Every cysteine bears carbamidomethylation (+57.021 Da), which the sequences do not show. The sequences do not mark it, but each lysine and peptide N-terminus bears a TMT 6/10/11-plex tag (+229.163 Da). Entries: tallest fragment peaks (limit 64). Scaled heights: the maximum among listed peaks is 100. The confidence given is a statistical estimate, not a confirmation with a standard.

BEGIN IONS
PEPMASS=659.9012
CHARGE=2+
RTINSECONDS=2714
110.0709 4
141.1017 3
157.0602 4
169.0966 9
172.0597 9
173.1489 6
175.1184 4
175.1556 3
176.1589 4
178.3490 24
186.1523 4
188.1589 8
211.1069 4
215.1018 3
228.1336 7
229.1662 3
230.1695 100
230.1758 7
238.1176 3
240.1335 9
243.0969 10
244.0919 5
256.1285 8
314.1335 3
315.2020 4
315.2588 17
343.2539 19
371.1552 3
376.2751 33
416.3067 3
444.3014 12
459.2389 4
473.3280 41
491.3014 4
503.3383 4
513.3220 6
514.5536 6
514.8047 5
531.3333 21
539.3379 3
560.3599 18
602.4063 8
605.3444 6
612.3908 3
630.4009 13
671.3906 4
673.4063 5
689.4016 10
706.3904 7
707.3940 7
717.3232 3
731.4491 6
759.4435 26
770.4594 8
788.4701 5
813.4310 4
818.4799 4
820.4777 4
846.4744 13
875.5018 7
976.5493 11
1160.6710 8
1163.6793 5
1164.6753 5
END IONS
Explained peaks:
mz,ion
376.2751,y1 +K
473.3280,y2 +P
560.3599,y3 +S
689.4016,y4 +E
788.4701,y5 +V
875.5018,y6 +S
976.5493,y7 +T
343.2539,b1 +L
444.3014,b2 +T
531.3333,b3 +S
630.4009,b4 +V
759.4435,b5 +E
846.4744,b6 +S
671.3906,y4-H2O
770.4594,y5-H2O
513.3220,b3-H2O
612.3908,b4-H2O
315.2588,a1
416.3067,a2
503.3383,a3
602.4063,a4
731.4491,a5
818.4799,a6
314.1335,internal ESP
230.1695,intact tag
Call: LTSVESPK
ID confidence: 99%
Molecular formula: C53[13C]8H105N11[15N]2O18 | Calculated monoisotopic mass: 1317.7910 Da | Bond coverage: 7 of 7 | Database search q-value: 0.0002 | Protein's organism: Mus musculus | Neutral mass: 1317.788 Da

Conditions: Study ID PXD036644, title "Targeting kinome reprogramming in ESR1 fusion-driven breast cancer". Organisms in this study: Homo sapiens and Mus musculus. Recorded for this sample: material: patient-derived xenograft tumor; clinical group: ER-positive breast cancer; fraction: 05. Proteins were subjected to digestion with trypsin. Acquired on LTQ Orbitrap with HCD.